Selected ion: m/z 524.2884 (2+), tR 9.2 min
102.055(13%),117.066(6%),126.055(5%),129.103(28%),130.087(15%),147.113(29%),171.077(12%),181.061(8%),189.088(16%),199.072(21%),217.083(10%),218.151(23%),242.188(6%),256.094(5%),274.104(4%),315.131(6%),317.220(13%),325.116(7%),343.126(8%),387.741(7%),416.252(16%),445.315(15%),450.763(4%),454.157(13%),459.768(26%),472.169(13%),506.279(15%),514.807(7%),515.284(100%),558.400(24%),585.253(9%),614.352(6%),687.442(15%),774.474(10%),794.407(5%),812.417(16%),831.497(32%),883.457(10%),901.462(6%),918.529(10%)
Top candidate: ESGSELKVAK (0.99)
Calculated monoisotopic mass: 1046.5608 Da; Precursor mass error: +1.4 ppm; Bond coverage: 9 of 9; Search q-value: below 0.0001; Measured neutral mass: 1046.562 Da; Order not fixed by the main ion series: none
Assignments:
515.284: precursor-H2O^2
831.497: y8
147.113: y1
129.103: y1-H2O
459.768: y9^2
558.400: y5
218.151: y2
199.072: b2-H2O
416.252: y8^2
812.417: b8-H2O
189.088: a2
130.087: y1-NH3
445.315: y4
687.442: y6
102.055: a1
472.169: b5-H2O
317.220: y3
918.529: y9
217.083: b2
774.474: y7
883.457: b9-H2O
585.253: b6-H2O
343.126: b4-H2O
387.741: y7^2
901.462: b9
242.188: internal LK
256.094: b3-H2O
450.763: y9-H2O^2
274.104: b3

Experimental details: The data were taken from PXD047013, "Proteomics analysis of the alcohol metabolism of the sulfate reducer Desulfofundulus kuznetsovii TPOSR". In terms of species, the sample is from Desulfofundulus sp. TPOSR. Proteins were cut into peptides with trypsin. The instrument in this experiment was Orbitrap Exploris 480; ions were fragmented by HCD.